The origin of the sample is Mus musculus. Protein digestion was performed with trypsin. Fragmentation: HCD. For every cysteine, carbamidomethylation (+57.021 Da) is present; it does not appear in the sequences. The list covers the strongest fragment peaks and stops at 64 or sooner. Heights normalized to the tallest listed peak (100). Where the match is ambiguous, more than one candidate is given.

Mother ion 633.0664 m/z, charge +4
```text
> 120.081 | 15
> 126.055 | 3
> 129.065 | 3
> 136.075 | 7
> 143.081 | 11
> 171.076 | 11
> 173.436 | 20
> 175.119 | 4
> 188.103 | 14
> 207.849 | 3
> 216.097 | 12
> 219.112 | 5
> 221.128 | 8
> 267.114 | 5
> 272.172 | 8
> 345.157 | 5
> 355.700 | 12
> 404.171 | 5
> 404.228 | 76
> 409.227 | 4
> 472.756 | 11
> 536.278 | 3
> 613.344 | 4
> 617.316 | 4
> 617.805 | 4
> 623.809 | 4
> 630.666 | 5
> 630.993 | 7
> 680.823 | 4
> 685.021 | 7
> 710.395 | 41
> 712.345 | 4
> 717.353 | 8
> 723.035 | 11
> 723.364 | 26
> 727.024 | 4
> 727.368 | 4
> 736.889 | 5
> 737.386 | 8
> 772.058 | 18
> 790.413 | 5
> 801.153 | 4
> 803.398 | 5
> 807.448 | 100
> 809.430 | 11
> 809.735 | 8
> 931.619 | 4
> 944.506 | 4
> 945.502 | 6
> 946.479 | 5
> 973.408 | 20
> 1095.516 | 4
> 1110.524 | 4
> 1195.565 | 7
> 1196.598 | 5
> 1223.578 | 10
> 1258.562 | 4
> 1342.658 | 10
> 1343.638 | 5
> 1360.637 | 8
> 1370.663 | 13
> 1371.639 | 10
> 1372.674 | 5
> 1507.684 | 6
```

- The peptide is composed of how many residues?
  22 residues long.

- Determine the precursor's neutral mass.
  2528.236 Da, from (m/z − 1.00728) × 4.

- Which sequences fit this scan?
  NTFNYNFRPSSSGLHPPNQVPR (99%)

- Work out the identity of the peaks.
  175.119 y1
272.172 y2
613.344 y5
710.395 y6
355.700 y6++
807.448 y7
404.228 y7++
944.506 y8
472.756 y8++
736.889 y14++
945.502 y17++
630.666 y17+++
685.021 y18+++
723.035 y19+++
772.058 y20+++
216.097 b2
790.413 y7-NH3
345.157 b3-H2O
1223.578 b10-H2O
188.103 a2
120.081 immonium F
136.075 immonium Y
723.364 y19+++ isotope
737.386 y14++ isotope